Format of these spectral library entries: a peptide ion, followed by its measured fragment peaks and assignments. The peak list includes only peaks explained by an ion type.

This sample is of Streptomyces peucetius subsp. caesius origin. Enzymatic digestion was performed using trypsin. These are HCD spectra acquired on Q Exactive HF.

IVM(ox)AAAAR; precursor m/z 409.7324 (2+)
86.10 ... 10000 [immonium L/I]
185.17 ... 6777 [a2]
542.31 ... 3679 [y6-CH4SO]
175.12 ... 3411 [y1]
459.27 ... 3376 [y5]
72.08 ... 2803 [immonium V]
213.16 ... 2004 [b2]
606.31 ... 1497 [y6]
388.23 ... 1360 [y4]
271.66 ... 1300 [y6-CH4SO^2+]
321.19 ... 988 [y7-CH4SO^2+]
317.19 ... 847 [y3]
353.19 ... 597 [y7^2+]
303.66 ... 576 [y6^2+]
246.16 ... 542 [y2]
112.09 ... 540 [immonium R-NH3]
158.09 ... 481 [y1-NH3]
360.19 ... 343 [b3]
377.73 ... 331 [p-CH4SO^2+]
641.37 ... 322 [y7-CH4SO]
247.11 ... 316 [VM(ox) internal]
229.13 ... 284 [y2-NH3]
Confidence: 99%

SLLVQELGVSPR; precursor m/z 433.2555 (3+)
515.29 ... 10000 [y5]
173.13 ... 5049 [a2]
175.12 ... 2869 [y1]
359.20 ... 2722 [y3]
201.12 ... 2461 [b2]
185.17 ... 2365 [LV-CO internal]
314.21 ... 2344 [b3]
258.11 ... 1892 [QE internal]
102.06 ... 1774 [immonium E]
255.15 ... 1716 [y2-NH3]
628.38 ... 1642 [y6]
357.18 ... 1327 [VQE internal]
413.28 ... 1101 [b4]
470.26 ... 918 [LVQE internal]
143.12 ... 902 [LG-CO internal]
272.17 ... 897 [y2]
101.07 ... 869 [immonium Q]
213.16 ... 855 [LV internal]
342.18 ... 803 [y3-NH3]
228.13 ... 801 [VQ internal]
458.27 ... 787 [y4]
757.42 ... 665 [y7]
300.15 ... 618 [ELG internal]
171.11 ... 538 [LG internal]
885.47 ... 534 [y8]
112.09 ... 501 [immonium R-NH3]
221.13 ... 469 [y4-NH3^2+]
158.09 ... 429 [y1-NH3]
385.28 ... 408 [a4]
314.69 ... 374 [y6^2+]
Confidence: 99%

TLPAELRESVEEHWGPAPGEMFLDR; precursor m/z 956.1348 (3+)
1189.57 ... 10000 [y11]
1132.55 ... 5186 [y10]
1354.68 ... 4478 [b12]
964.46 ... 4099 [y8]
746.37 ... 2443 [b13^2+]
1375.64 ... 2314 [y12]
867.93 ... 2151 [b15^2+]
1326.64 ... 1954 [y23^2+]
1491.73 ... 1594 [b13]
1225.64 ... 1357 [b11]
839.42 ... 1183 [b14^2+]
681.33 ... 937 [y5]
215.14 ... 839 [b2]
756.85 ... 726 [y13^2+]
1096.58 ... 693 [b10]
916.45 ... 611 [b16^2+]
482.73 ... 548 [y8^2+]
267.11 ... 509 [EH internal]
867.39 ... 508 [y7]
950.45 ... 481 [p-NH3^3+]
324.15 ... 480 [HW internal]
1035.49 ... 470 [y9]
821.39 ... 418 [y14^2+]
284.12 ... 384 [PGE internal]
290.15 ... 372 [y2]
1178.05 ... 352 [y20^2+]
737.37 ... 340 [b13-H2O^2+]
688.32 ... 336 [y12^2+]
737.86 ... 292 [b13-NH3^2+]
Confidence: 99%

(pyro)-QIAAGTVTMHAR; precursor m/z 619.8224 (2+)
175.12 ... 10000 [y1]
296.16 ... 5758 [b3]
872.44 ... 5068 [y8]
86.10 ... 4504 [immonium L/I]
615.31 ... 4485 [y5]
714.38 ... 4211 [y6]
246.16 ... 3180 [y2]
197.13 ... 3163 [a2]
268.17 ... 2017 [a3]
367.20 ... 1730 [b4]
158.09 ... 1577 [y1-NH3]
383.22 ... 1556 [y3]
943.47 ... 1545 [y9]
424.22 ... 1482 [b5]
514.25 ... 1432 [y4]
110.07 ... 1419 [immonium H]
815.42 ... 1192 [y7]
399.21 ... 1071 [y7-H2O^2+]
230.11 ... 988 [AGT internal]
507.26 ... 977 [b6-H2O]
472.24 ... 920 [y9^2+]
129.07 ... 845 [AG internal]
Confidence: 99%